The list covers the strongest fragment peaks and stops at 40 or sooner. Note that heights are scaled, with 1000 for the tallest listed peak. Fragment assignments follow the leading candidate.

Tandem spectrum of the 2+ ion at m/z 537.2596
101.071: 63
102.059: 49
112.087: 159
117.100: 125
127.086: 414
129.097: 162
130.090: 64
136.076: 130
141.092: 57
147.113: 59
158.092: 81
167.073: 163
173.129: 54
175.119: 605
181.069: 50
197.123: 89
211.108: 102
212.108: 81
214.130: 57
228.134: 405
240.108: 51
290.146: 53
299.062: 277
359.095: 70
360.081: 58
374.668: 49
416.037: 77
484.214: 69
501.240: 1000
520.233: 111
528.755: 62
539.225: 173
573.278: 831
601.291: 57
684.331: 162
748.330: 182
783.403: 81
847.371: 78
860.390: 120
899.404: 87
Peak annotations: y1 (175.12), y2 (290.15), y4 (501.24), y7 (860.39), b1 (214.13), b4 (573.28), b7 (899.40), y1-17 (158.09), y4-17 (484.21), immonium R-17 (112.09)
ID: [Carbamidomethyl]-RPFDPNDR (fairly confident)
Mods: carbamidomethylation on the N-terminus; Formula: C45H68N16O15; Monoisotopic mass: 1072.5050 Da; Mass error: -0.3 ppm; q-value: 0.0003; Observed mass: 1072.505 Da; Order not fixed by the main ion series: P2-D4, P5-N6

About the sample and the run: The sample under study is from Homo sapiens. The sample: strain: U2OS; material: cells; genotype: stable expression of 3xFlag-tagged C3orf33; treatment: anti-Flag affinity purification; medium: DMEM high glucose with 10% FBS; extract: anti-Flag bead eluate (3xFlag peptide competition). Digestion enzyme: trypsin. The experiment used Q Exactive as its mass spectrometer.